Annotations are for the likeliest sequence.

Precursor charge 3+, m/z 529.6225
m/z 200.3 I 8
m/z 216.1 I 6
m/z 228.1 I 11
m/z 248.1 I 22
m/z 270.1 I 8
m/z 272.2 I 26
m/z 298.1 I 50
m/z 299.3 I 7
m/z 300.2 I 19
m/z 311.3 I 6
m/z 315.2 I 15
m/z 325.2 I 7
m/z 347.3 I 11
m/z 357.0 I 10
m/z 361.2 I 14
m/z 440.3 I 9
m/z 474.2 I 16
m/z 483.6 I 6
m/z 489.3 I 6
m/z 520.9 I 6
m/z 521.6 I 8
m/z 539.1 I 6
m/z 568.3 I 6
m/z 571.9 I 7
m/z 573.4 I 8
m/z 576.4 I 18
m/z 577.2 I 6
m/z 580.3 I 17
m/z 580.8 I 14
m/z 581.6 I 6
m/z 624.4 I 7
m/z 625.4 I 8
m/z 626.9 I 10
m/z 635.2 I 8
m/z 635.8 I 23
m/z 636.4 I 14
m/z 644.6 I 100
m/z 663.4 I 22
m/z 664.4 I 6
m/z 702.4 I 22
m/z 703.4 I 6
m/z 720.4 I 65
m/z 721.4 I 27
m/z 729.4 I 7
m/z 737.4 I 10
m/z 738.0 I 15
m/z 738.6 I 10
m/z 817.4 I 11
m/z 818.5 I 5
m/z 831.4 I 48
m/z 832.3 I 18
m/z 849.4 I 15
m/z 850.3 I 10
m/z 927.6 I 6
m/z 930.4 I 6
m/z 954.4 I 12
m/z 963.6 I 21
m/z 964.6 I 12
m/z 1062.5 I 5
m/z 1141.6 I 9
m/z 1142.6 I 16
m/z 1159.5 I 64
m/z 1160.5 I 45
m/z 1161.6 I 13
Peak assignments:
248.1 → y2
361.2 → y3
489.3 → y4
576.4 → y5
663.4 → y6
720.4 → y7
849.4 → y8
963.6 → y9
1062.5 → y10
1159.5 → y11
580.3 → y11²⁺
644.6 → y12²⁺
737.4 → y13²⁺
300.2 → b2
624.4 → b5
738.6 → b6
702.4 → y7-H2O
1141.6 → y11-H2O
1142.6 → y11-NH3
272.2 → a2
577.2 → y5 M+1
664.4 → y6 M+1
850.3 → y8 M+1
964.6 → y9 M+1
1160.5 → y11 M+1
Peptide: LWKPVNEGSSQITK, 0.99
PTMs: none
Elemental formula: C71H115N19O22
Monoisotopic mass: 1585.8464 Da
Intensity explained: 55%
Backbone bonds with an ion: 12 of 13
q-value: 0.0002
Precursor neutral mass: 1585.846 Da
Termini: one end was not made by the enzyme
Order not fixed by the main ion series: T13-K14

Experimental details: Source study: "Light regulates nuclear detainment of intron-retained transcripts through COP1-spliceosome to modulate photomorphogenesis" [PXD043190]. Sample species: Arabidopsis thaliana. The digest was prepared with trypsin. Measured on Orbitrap Fusion (HCD). Fragment tolerance: 0.5 m/z.